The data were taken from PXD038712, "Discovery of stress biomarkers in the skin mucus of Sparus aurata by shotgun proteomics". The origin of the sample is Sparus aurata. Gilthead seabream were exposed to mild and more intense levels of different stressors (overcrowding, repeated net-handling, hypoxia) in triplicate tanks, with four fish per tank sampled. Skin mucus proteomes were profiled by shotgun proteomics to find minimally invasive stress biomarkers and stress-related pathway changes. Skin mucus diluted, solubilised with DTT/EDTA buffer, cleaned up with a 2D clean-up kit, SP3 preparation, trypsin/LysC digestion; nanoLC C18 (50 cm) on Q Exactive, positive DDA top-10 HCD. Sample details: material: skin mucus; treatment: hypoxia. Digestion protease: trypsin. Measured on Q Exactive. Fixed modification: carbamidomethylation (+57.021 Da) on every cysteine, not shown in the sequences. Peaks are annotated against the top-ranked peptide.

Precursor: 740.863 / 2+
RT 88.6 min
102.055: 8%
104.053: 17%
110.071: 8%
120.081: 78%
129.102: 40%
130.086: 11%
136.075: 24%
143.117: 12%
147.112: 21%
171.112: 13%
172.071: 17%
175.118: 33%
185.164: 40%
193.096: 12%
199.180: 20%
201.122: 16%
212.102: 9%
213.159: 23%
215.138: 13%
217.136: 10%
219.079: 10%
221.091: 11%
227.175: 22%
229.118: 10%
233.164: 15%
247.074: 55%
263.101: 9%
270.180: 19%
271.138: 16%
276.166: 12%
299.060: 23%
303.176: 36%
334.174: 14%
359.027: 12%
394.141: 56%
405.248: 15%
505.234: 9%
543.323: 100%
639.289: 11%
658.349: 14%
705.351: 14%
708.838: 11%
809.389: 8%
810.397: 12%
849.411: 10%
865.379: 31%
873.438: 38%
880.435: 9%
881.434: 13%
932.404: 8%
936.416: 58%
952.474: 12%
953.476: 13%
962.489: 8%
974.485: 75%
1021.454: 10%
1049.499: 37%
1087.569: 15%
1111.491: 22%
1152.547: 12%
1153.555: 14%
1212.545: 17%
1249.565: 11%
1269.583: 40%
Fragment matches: {"Imm-M": 104.053, "Imm-F": 120.081, "y1": 175.118, "a2": 219.079, "b2": 247.074, "y2": 276.166, "b3": 394.141, "y5": 543.323, "y6": 658.349, "y8": 873.438, "y9": 974.485, "y10": 1087.569}
Proposed peptide: MDFLTSQDPAVTR
How sure: 0.90
Chemical formula: C63H101N17O22S | Calculated mass: 1479.7028 Da | Explained intensity: 36% | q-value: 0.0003 | Neutral mass: 1479.711 Da | Order not shown by the fragments: M1-D2, S6-Q7, P9-V11
Apparently also in the isolation window: LVGYLACSLSDQR/2 at m/z 741.38, with b2 213.159, b3 270.180, y2 303.176, y4 505.234, y6 705.351, y7 865.379, y8 936.416, y9 1049.499, y11 1269.583